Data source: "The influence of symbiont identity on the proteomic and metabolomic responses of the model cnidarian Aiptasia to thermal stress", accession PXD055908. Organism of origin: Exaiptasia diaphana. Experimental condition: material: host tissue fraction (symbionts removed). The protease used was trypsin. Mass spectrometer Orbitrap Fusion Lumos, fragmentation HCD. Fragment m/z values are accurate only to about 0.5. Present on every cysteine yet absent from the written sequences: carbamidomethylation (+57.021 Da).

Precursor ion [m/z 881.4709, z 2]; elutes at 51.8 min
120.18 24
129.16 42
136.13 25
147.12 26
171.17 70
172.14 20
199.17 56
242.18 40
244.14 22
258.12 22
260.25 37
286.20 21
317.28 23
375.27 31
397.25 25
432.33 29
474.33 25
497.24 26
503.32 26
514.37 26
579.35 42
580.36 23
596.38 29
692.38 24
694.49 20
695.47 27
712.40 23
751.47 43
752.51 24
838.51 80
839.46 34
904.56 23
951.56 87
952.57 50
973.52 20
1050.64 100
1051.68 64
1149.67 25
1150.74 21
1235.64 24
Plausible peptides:
1. VVENGNVVLSGGYVDLK | 99%
PTMs: none
Mass error: -2.1 ppm
Share of listed intensity explained: 70%
Cleavages seen: 11 of 16
Order not fixed by the main ion series: E3-N6, G12-Y13
Labelled peaks: 1050.64 -> y10 | 951.56 -> y9 | 838.51 -> y8 | 171.17 -> a2 | 1051.68 -> y10 iso1 | 199.17 -> b2 | 952.57 -> y9 iso1 | 751.47 -> y7 | 129.16 -> y1-H2O | 242.18 -> y2-H2O | 260.25 -> y2 | 839.46 -> y8 iso1 | 375.27 -> y3 | 596.38 -> b6-NH3 | 695.47 -> b7-NH3 | 147.12 -> y1 | 474.33 -> y4 | 136.13 -> Imm-Y | 1149.67 -> y11 | 752.51 -> y7 iso1 | 712.40 -> b7 | 1150.74 -> y11 iso1 | 694.49 -> y6